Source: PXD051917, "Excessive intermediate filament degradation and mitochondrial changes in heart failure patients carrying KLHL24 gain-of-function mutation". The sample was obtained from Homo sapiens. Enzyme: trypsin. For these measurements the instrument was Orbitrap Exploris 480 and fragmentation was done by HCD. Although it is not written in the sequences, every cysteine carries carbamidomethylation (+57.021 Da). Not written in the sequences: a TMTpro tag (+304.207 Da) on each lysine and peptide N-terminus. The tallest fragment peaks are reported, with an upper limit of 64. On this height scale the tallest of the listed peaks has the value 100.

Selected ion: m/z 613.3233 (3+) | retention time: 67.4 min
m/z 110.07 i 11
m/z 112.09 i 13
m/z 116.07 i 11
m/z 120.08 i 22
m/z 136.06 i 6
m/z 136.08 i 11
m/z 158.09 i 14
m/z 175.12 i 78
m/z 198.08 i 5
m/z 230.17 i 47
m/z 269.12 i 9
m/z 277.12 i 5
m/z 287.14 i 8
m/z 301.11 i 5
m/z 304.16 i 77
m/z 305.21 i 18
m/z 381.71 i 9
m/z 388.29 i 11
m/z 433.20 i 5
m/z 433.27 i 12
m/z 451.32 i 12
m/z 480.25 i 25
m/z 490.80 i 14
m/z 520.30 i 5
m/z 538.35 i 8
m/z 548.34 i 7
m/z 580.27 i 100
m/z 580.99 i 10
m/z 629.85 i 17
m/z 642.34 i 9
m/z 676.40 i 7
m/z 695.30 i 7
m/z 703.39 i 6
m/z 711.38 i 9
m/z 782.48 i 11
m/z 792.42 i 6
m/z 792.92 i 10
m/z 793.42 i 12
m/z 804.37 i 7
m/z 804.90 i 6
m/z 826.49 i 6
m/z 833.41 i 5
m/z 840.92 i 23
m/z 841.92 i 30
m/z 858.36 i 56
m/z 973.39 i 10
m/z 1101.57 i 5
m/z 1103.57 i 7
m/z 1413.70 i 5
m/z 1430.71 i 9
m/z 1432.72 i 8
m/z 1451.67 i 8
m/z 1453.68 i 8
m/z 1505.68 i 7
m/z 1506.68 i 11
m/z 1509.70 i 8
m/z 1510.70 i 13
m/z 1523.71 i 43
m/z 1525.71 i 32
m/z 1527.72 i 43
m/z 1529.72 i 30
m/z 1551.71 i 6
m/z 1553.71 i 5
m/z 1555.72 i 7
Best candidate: QKDYDFEER - 0.99
Modifications: only the fixed ones
Chemical formula: C69[13C]14H126N16[15N]4O26
Calculated monoisotopic mass: 1836.9503 Da
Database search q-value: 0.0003
Stretches of unproven order: none
Fragment assignments: 175.12 [y1], 304.16 [y2], 433.20 [y3], 580.27 [y4], 695.30 [y5], 858.36 [y6], 973.39 [y7], 433.27 [b1], 490.80 [b3++], 629.85 [b5++], 703.39 [b6++], 158.09 [y1-NH3], 287.14 [y2-NH3], 277.12 [int(FE)], 548.34 [int(KD)], 112.09 [R-NH3 immonium], 120.08 [F immonium], 136.08 [Y immonium], 305.21 [tag ion]